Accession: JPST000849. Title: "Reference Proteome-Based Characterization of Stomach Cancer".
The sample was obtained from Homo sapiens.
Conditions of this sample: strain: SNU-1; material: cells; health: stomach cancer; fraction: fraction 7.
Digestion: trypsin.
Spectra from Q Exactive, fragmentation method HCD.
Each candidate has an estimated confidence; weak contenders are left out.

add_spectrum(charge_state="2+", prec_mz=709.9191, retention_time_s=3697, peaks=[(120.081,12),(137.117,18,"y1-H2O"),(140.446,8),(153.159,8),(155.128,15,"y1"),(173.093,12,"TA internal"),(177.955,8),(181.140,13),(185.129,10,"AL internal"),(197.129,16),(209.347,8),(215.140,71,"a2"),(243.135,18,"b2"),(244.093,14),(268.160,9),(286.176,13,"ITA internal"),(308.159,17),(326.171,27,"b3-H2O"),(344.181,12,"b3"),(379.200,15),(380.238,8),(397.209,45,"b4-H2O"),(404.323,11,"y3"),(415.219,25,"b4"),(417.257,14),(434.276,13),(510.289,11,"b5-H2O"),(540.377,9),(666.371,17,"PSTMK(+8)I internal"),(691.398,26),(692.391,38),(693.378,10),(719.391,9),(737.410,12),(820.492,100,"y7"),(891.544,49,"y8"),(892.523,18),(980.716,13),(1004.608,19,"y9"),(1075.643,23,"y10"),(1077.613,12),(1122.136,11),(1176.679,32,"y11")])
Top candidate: EITALAPSTMK(+8)IK(+8)
Probability: 0.99
Lower-ranked matches: -
Mods: a heavy SILAC label on K11 and a heavy SILAC label on K13
Error: +3.6 ppm
Cleavages seen: 7 of 12
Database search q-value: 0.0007
Order taken from the database: E1-I2, P7-M10, K11-I12